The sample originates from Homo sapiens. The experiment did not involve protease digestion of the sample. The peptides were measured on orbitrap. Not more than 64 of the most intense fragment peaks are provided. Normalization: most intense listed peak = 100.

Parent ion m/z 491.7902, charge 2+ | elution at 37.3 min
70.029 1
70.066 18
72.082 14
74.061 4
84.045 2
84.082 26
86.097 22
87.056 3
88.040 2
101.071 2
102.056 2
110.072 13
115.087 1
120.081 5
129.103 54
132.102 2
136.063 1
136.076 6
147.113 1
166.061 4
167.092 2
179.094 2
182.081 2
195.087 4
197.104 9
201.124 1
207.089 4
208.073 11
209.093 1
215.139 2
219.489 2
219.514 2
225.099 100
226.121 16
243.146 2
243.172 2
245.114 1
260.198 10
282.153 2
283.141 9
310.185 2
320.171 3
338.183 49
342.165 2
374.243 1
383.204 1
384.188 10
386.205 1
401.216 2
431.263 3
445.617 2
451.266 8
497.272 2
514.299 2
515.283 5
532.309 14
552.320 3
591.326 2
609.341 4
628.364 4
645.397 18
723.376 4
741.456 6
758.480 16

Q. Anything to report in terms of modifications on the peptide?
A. No, none to report.

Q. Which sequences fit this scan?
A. SHIITGNKI [confident, 99%]

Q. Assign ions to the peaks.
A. 225.10 -> b2, 338.18 -> b3, 84.08 -> K-NH3 immonium, 86.10 -> L/I immonium, 645.40 -> y6, 758.48 -> y7, 532.31 -> y5, 110.07 -> H immonium, 260.20 -> y2, 197.10 -> a2, 451.27 -> b4, 741.46 -> y7-NH3, 515.28 -> y5-NH3, 207.09 -> b2-H2O, 74.06 -> T immonium, 628.36 -> y6-NH3, 723.38 -> b7, 609.34 -> b6, 87.06 -> N immonium, 431.26 -> y4, 552.32 -> b5, 320.17 -> b3-H2O, 243.17 -> y2-NH3, 591.33 -> b6-H2O, 514.30 -> y5-H2O, 401.22 -> int(TGNK), 243.15 -> int(NK), 132.10 -> y1, 215.14 -> int(IT), 310.19 -> a3, 386.21 -> int(ITGN), 374.24 -> y3

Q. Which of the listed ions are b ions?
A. b2, b3, b4, b5, b6 and b7.

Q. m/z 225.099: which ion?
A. The m/z 225.099 peak is b2, meaning the first 2 residues (SH), charge 1+.

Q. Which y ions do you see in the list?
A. y1, y2, y3, y4, y5, y6 and y7.